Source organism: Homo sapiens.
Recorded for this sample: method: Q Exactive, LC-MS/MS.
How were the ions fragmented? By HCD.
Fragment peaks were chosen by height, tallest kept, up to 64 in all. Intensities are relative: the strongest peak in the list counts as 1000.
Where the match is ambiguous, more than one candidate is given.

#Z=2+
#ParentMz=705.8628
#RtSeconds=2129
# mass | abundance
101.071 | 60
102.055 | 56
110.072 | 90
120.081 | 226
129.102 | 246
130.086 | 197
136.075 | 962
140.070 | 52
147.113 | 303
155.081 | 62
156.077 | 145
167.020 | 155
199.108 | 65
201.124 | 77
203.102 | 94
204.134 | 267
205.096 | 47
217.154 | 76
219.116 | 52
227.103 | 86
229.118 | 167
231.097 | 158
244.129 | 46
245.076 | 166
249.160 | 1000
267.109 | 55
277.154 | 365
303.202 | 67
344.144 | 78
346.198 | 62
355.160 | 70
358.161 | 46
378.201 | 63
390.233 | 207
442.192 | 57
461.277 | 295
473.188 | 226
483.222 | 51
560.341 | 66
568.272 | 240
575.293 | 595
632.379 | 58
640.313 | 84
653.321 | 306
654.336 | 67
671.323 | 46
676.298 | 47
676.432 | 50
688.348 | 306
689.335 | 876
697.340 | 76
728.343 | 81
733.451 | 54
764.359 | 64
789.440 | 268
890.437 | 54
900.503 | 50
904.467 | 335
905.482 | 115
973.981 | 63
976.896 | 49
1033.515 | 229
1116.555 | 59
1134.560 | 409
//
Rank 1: LYTEDGTAVASVGK
Reliability: 0.90
Theoretical neutral mass: 1409.7038 Da | Intensity explained: 54% | Species: Homo sapiens | Neutral mass: 1409.711 Da | Order not shown by the fragments: L1-Y2, G6-A8
Peaks accounted for: 102.055 -> Imm-E; 129.102 -> y1-H2O+; 130.086 -> y1-NH3+; 136.075 -> Imm-Y; 147.113 -> y1+; 203.102 -> int. TE-CO; 204.134 -> y2+; 231.097 -> int. TE; 244.129 -> int. SVG; 245.076 -> int. ED; 249.160 -> a2+; 277.154 -> b2+; 303.202 -> y3+; 378.201 -> b3+; 390.233 -> y4+; 461.277 -> y5+; 560.341 -> y6+; 640.313 -> y13-H2O++; 697.340 -> precursor-NH3++; 789.440 -> y9+; 904.467 -> y10+; 1033.515 -> y11+; 1116.555 -> y12-H2O+; 1134.560 -> y12+